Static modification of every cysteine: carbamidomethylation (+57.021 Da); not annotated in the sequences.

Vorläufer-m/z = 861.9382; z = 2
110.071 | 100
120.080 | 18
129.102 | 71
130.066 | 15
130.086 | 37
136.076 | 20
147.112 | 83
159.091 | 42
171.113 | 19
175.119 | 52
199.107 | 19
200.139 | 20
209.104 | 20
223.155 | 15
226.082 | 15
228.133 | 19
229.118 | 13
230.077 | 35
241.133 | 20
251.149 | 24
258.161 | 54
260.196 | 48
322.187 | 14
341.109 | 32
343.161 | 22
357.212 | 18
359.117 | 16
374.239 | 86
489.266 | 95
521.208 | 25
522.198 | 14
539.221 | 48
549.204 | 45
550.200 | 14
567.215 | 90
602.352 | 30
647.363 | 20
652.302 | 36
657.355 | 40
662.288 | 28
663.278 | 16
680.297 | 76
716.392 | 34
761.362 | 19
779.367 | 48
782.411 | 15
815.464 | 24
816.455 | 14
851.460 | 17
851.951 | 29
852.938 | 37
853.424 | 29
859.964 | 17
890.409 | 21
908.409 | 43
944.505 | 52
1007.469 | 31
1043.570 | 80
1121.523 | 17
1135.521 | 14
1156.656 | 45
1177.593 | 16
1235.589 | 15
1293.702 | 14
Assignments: 110.071 imm(H); 129.102 y1-H2O; 130.086 y1-NH3; 147.112 y1; 200.139 internal-NL-CO; 209.104 internal-AH; 223.155 internal-HL-CO; 226.082 b2-H2O; 228.133 internal-NL; 229.118 internal-VE; 230.077 internal-ND; 251.149 internal-HL; 260.196 y2; 322.187 internal-AHL; 341.109 b3-H2O; 343.161 internal-EVN; 357.212 y3-NH3; 359.117 b3; 374.239 y3; 489.266 y4; 539.221 a5; 549.204 b5-H2O; 567.215 b5; 602.352 y5; 647.363 y11(2+); 652.302 a6; 662.288 b6-H2O; 663.278 b6-NH3; 680.297 b6; 716.392 y6; 761.362 b7-H2O; 779.367 b7; 815.464 y7; 853.424 p-NH3(2+); 908.409 b8; 944.505 y8; 1007.469 b9; 1043.570 y9; 1121.523 b10; 1156.656 y10; 1293.702 y11
Match: ENDAHLVEVNLN(deam)NIK
Conf.: 0.95
Mods: deamidation on N12; Formula: C73H119N21O27; Cleavages seen: 12 of 14; Protein match: Tropomodulin-3 (TMOD3, Q9NYL9); Order taken from the database: E1-D3

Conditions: The sample was taken from Homo sapiens. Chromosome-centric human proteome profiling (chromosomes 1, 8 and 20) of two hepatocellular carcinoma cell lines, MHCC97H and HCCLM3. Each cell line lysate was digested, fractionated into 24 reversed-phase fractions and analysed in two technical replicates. Sample conditions: run type: fraction series; strain: MHCC97H; material: cells; health: hepatocellular carcinoma; method: Q Exactive, data-dependent LC-MS/MS. These are HCD spectra.